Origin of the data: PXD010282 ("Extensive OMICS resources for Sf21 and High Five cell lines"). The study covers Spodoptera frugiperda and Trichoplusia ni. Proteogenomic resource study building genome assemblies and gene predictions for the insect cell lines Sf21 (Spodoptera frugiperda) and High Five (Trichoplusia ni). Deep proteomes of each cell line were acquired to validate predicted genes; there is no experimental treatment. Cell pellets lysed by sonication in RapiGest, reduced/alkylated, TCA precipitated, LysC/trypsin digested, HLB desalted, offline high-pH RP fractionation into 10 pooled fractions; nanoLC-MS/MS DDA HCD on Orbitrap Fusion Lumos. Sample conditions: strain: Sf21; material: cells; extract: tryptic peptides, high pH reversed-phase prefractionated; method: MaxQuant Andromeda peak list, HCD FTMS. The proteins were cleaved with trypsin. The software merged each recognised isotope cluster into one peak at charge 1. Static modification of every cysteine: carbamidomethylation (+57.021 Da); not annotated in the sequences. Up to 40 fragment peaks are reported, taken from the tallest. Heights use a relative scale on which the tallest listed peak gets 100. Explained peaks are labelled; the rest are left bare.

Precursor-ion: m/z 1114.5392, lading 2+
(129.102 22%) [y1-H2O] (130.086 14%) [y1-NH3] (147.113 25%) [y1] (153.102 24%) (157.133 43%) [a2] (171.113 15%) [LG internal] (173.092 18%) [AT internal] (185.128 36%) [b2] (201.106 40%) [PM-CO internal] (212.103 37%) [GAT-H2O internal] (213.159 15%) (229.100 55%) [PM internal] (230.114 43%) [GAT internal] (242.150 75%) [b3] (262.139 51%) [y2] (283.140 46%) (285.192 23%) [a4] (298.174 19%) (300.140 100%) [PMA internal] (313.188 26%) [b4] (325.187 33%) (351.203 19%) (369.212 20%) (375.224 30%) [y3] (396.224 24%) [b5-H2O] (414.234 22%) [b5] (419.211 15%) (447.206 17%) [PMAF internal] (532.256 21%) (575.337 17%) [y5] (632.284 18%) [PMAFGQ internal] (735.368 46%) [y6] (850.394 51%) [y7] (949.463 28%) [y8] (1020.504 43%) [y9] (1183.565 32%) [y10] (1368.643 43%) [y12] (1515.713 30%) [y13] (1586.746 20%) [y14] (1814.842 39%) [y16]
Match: ALGATPMAFGQYAVDCSLIDK - confident, 99%
Mods: only the fixed ones | Molecular formula: C98H154N24O31S2 | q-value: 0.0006 | Observed mass: 2227.064 Da | Stretches of unproven order: A1-L2, P6-M7, G10-Q11, S17-L18